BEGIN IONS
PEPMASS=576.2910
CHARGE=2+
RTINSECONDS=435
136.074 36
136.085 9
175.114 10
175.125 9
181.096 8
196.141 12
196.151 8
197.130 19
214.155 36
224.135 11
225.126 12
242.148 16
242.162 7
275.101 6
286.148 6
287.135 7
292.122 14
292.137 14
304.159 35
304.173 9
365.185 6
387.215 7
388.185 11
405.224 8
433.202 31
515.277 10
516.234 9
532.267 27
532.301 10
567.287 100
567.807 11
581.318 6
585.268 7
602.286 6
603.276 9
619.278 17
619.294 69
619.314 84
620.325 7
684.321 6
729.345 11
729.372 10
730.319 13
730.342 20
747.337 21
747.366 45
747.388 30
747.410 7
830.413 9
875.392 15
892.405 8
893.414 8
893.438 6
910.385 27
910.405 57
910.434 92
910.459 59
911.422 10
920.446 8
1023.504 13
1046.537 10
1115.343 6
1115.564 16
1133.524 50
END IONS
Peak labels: 304.159 y2 +ER, 433.202 y3 +E, 532.267 y4 +V, 619.314 y5 +S, 747.366 y6 +Q, 910.434 y7 +Y, 1023.504 y8 +L, 242.148 b2 +QL, 286.148 y2-H2O, 287.135 y2-NH3, 729.345 y6-H2O, 730.342 y6-NH3, 365.185 y6-H2O++, 892.405 y7-H2O, 893.414 y7-NH3, 224.135 b2-H2O, 225.126 b2-NH3, 388.185 b3-NH3, 516.234 b4-NH3, 602.286 b5-H2O, 603.276 b5-NH3, 830.413 b7-H2O, 214.155 a2, 567.287 precursor-H2O++, 136.074 immonium Y
Assignment: QLYQSVEER [0.99]
Modified residues: none
Molecular formula: C49H78N14O18
Mass error: +4.9 ppm
Bonds covered: 7 of 8
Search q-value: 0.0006
Order not fixed by the main ion series: E8-R9

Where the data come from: The sample was prepared from Strongyloides stercoralis. Experimental condition: material: infective third-stage larvae (iL3); time: 3 days agar plate culture; extract: RapiGest SF in TEAB lysate, tryptic digest. Protease used: trypsin. Spectra from TripleTOF 5600.